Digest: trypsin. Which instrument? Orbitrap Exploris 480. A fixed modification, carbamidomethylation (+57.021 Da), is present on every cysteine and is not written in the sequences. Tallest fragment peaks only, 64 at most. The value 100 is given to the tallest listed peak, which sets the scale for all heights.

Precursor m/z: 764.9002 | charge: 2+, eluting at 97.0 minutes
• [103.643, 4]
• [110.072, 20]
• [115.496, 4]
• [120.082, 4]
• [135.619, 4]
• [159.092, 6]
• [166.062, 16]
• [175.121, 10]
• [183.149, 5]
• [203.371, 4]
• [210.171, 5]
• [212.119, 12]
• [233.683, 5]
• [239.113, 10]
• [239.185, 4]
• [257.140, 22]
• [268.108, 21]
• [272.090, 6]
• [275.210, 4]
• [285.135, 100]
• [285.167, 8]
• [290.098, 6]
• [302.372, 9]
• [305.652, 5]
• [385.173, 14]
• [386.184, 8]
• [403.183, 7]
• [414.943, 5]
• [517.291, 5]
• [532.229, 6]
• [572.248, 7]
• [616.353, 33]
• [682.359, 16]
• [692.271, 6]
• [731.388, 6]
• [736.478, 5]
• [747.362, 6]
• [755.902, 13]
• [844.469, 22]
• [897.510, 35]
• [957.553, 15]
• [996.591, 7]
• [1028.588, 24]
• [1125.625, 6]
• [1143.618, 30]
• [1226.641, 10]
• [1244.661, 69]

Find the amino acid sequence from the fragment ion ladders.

The precursor ion (m/z 764.9002, charge 2+) has a neutral mass of 1527.786 Da.

From the C-terminus, the y series, with water plus one proton (19.018) as its origin:
y1 175.121: +156.103 = R
y ion 517.291: +342.170 = a gap, perhaps R + W
y ion 616.353: +99.062 = V
y ion 731.388: +115.035 = D
y ion 844.469: +113.081 = L/I
y ion 957.553: +113.084 = L/I
y ion 1028.588: +71.035 = A
y ion 1143.618: +115.030 = D
y ion 1244.661: +101.043 = T
The gap from the last y ion to the whole peptide (MH+) is 284.13, which corresponds to a gap, perhaps F + H

b ladder, starting at 1.007 for a proton, read from the N-terminus:
b2 285.135: +284.128 = a gap, perhaps F + H
b3 386.184: +101.049 = T
b ion 572.248: +186.064 = a gap, perhaps W, or A + D, or E + G

What the steps support is [gap 284.128]TDALLDV[gap 342.170]R; they leave the rest open. Mass does not tell L from I, so L stands for either.

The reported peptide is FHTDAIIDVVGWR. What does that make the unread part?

284.128: FH, 284.127 by calculation
342.170: VGW, 342.169 by calculation
Peptide mass: 1527.783 Da (calculated).

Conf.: 0.99
Assigned peaks:
  110.072 imm(H)
  120.082 imm(F)
  159.092 imm(W)
  175.121 y1
  239.113 int HT
  257.140 a2
  285.135 b2
  386.184 b3
  517.291 y4
  572.248 b5
  616.353 y5
  682.359 y12-H2O 2+
  731.388 y6
  755.902 precursor-H2O 2+
  844.469 y7
  957.553 y8
  1028.588 y9
  1143.618 y10
  1226.641 y11-H2O
  1244.661 y11